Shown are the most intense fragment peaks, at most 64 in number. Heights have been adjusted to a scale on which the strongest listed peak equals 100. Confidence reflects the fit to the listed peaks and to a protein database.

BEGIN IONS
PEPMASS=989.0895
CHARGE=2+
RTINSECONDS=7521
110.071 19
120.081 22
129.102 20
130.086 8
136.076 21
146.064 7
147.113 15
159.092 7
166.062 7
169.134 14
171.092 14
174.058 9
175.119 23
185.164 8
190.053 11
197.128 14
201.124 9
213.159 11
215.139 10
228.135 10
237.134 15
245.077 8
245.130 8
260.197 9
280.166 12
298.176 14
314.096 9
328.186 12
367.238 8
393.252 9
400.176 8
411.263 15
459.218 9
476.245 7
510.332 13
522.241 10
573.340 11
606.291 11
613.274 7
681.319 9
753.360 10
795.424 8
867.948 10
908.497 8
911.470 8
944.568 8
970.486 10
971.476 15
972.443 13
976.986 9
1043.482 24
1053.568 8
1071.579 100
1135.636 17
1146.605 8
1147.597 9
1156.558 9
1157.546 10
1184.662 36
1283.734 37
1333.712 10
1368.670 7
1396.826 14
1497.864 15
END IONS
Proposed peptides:
- LGIPVTIVLPEGTSVQVVR	0.90
Modifications: none
Formula: C90H157N23O26
Calculated mass: 1976.1670 Da
Error: -1.3 ppm
Bonds covered: 6 of 18
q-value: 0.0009
From protein: Serine dehydratase-like (Sdsl, Q8R238)
Location: 86-104
Order not shown by the fragments: L1-V5, P10-V18
What each peak is:
- y1, 175.119
- PVT-H2O internal, 280.166
- PVT internal, 298.176
- IPVT internal, 411.263
- PVTIV internal, 510.332
- y10-H2O, 1053.568
- y10, 1071.579
- y11, 1184.662
- y12, 1283.734
- y13, 1396.826
- y14, 1497.864

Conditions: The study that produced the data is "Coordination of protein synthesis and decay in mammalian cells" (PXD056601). The biological material was derived from Mus musculus. The proteins were cleaved with trypsin. Spectra were recorded on Orbitrap Exploris 480 using HCD fragmentation.